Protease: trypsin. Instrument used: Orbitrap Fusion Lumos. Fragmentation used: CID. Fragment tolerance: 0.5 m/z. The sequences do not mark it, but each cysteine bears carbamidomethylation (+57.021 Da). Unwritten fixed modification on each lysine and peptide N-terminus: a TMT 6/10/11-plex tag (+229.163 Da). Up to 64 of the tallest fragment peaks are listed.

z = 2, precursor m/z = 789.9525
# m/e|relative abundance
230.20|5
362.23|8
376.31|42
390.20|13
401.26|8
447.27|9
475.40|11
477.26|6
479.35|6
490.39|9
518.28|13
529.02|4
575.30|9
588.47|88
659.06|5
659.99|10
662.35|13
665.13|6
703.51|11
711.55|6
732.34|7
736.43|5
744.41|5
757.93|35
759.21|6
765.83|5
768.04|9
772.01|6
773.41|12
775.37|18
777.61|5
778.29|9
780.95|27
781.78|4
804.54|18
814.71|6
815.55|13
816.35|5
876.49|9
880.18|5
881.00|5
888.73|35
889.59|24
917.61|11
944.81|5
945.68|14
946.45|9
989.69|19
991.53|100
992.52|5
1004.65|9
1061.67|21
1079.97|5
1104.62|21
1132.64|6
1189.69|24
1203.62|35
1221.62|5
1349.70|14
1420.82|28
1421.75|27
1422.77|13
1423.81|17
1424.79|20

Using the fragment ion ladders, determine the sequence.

The 2+ precursor ion, m/z 789.9525, has neutral mass 1577.890 Da.

y-ion ladder, read starting at the C-terminus, from H2O plus a proton (19.018):
y1 376.31: +357.29 = K(+229.16)
y2 475.40: +99.09 = V
y3 588.47: +113.07 = L/I
y4 703.51: +115.04 = D
y5 804.54: +101.03 = T
y6 917.61: +113.07 = L/I
y7 1004.65: +87.04 = S
y8 1061.67: +57.02 = G
y9 1132.64: +70.97 = A
y10 1189.69: +57.05 = G
Gap from the last y ion to MH+: 389.21 = C(+57.02) with the terminal +229.16

b series from the N-terminal end, starting value H+ (1.007):
b1 390.20: +389.19 = C(+57.02) with the terminal +229.16
b2 447.27: +57.07 = G
b3 518.28: +71.01 = A
b4 575.30: +57.02 = G
b5 662.35: +87.05 = S
b6 775.37: +113.02 = L/I
b7 876.49: +101.12 = T
b8 991.53: +115.04 = D
b9 1104.62: +113.09 = L/I
b10 1203.62: +99.00 = V
Last b -> MH+ - H2O (whole peptide): 357.27 = K(+229.16)

The match is CGAGSITDLVK (calculated mass 1577.885 Da). Telling L from I takes more than these masses.

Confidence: near certain, 99%
Fragment matches: 362.23 = a_1, 376.31 = y_1, 390.20 = b_1, 447.27 = b_2, 475.40 = y_2, 490.39 = a_3, 518.28 = b_3, 575.30 = b_4, 588.47 = y_3, 662.35 = b_5, 703.51 = y_4, 775.37 = b_6, 780.95 = precursor-H2O(2+), 804.54 = y_5, 876.49 = b_7, 917.61 = y_6, 991.53 = b_8, 992.52 = b_8 isotope, 1004.65 = y_7, 1061.67 = y_8, 1104.62 = b_9, 1132.64 = y_9, 1189.69 = y_10, 1203.62 = b_10